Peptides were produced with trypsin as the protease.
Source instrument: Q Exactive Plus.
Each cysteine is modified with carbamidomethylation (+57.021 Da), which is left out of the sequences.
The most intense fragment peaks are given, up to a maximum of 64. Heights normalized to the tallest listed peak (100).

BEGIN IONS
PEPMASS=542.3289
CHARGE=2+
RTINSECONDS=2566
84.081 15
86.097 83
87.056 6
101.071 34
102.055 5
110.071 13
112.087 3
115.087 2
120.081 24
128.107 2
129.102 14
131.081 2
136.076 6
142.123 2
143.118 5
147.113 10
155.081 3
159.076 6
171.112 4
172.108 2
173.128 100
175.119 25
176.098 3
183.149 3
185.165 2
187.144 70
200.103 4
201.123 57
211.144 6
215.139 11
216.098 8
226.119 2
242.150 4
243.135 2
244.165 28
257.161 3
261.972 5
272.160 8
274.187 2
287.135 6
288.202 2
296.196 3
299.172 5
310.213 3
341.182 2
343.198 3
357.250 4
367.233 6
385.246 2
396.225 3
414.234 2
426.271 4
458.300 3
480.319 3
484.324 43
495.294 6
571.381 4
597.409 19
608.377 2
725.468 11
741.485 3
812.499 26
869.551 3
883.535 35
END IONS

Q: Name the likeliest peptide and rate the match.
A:
- SLASQLPLVR	99%

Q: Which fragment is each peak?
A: 86.10 = L/I immonium | 101.07 = Q immonium | 112.09 = R-NH3 immonium | 131.08 = internal AS-CO | 159.08 = internal AS | 173.13 = a(2) | 175.12 = y(1) | 183.15 = internal LP-CO | 201.12 = b(2) | 211.14 = internal LP | 216.10 = internal SQ | 242.15 = internal QL | 244.17 = a(3) | 257.16 = y(2)-NH3 | 272.16 = b(3) | 274.19 = y(2) | 287.14 = internal ASQ | 310.21 = internal PLV | 341.18 = b(4)-H2O | 484.32 = y(4) | 597.41 = y(5) | 725.47 = y(6) | 812.50 = y(7) | 883.54 = y(8)
Probably co-isolated: TIQAVLTIPK (2+, m/z 542.34): 147.11 = y(1) | 215.14 = b(2) | 343.20 = b(3) | 357.25 = y(3) | 414.23 = b(4) | 458.30 = y(4) | 571.38 = y(5) | 741.49 = y(7) | 869.55 = y(8)